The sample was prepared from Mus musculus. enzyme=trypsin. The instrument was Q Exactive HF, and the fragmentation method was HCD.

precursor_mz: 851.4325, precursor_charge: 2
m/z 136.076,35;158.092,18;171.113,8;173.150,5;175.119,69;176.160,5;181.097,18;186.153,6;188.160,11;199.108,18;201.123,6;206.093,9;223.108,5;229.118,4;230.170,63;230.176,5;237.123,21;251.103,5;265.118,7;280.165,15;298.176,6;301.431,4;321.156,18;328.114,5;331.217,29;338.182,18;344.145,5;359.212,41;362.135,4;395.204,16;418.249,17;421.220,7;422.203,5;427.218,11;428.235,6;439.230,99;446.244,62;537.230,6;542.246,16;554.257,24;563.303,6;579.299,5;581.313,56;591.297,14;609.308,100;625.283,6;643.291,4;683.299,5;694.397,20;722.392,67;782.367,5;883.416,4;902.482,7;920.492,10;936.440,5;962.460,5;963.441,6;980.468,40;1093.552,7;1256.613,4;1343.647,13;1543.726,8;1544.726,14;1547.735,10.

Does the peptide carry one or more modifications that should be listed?
Yep: a TMT 6/10/11-plex tag on the N-terminus.

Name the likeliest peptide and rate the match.
* [TMT6plex]-ESYIPTVEDTYR: 0.99

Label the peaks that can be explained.
immonium Y at 136.076, y(1)-NH3 at 158.092, int(PT-CO) at 171.113, y(1) at 175.119, int(PT-H2O) at 181.097, int(PT) at 199.108, int(TV) at 201.123, int(SY-CO) at 223.108, int(VE) at 229.118, cleaved tag at 230.170, int(TY-CO) at 237.123, int(SY) at 251.103, int(TY) at 265.118, int(PTV-H2O) at 280.165, int(PTV) at 298.176, y(2)-NH3 at 321.156, a(1) at 331.217, y(2) at 338.182, int(VED) at 344.145, b(1) at 359.212, a(2) at 418.249, y(3)-H2O at 421.220, y(3)-NH3 at 422.203, int(PTVE) at 427.218, b(2)-H2O at 428.235, y(3) at 439.230, b(2) at 446.244, y(4)-NH3 at 537.230, int(PTVED) at 542.246, y(4) at 554.257, a(3) at 581.313, b(3)-H2O at 591.297, b(3) at 609.308, int(PTVEDT) at 643.291, y(5) at 683.299, a(4) at 694.397, b(4) at 722.392, y(6) at 782.367, y(7) at 883.416, b(6)-H2O at 902.482, b(6) at 920.492, y(8)-H2O at 962.460, y(8)-NH3 at 963.441, y(8) at 980.468, y(9) at 1093.552, y(10) at 1256.613, y(11) at 1343.647